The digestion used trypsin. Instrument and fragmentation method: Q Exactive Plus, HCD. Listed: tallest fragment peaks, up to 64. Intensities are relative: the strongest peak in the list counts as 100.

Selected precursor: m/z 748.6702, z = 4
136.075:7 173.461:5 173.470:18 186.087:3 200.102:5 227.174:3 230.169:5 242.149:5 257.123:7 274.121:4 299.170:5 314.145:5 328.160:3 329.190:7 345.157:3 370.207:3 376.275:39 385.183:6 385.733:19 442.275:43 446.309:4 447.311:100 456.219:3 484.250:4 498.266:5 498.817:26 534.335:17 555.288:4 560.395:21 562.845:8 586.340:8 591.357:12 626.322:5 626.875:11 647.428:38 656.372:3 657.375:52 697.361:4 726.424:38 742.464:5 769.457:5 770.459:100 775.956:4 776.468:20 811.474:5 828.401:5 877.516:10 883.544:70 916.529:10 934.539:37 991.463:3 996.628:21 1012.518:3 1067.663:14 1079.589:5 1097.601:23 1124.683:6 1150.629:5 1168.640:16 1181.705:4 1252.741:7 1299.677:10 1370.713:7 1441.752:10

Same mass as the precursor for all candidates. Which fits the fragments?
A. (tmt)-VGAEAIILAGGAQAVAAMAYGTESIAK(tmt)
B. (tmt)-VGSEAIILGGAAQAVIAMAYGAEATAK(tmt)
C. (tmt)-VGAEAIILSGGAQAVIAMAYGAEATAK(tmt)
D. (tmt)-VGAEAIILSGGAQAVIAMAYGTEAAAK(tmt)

Pick A, (tmt)-VGAEAIILAGGAQAVAAMAYGTESIAK(tmt).

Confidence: 0.99
Fragment annotation: 376.28 = y_1, 447.31 = y_2, 560.40 = y_3, 647.43 = y_4, 776.47 = y_5, 877.52 = y_6, 934.54 = y_7, 1097.60 = y_8, 1168.64 = y_9, 1299.68 = y_10, 1370.71 = y_11, 1441.75 = y_12, 586.34 = b_4, 657.38 = b_5, 770.46 = b_6, 883.54 = b_7, 996.63 = b_8, 1067.66 = b_9, 1124.68 = b_10, 1181.71 = b_11, 1252.74 = b_12, 916.53 = y_7-H2O, 1079.59 = y_8-H2O, 1150.63 = y_9-H2O, 742.46 = a_6, 186.09 = internal AGG, 200.10 = internal AQ, 227.17 = internal II, 242.15 = internal LAG, 257.12 = internal GAQ, 274.12 = internal AAM, 299.17 = internal QAV, 314.15 = internal GGAQ, 328.16 = internal GAQA, 345.16 = internal AAMA, 370.21 = internal AQAV, 136.08 = imm. Y, 230.17 = whole tag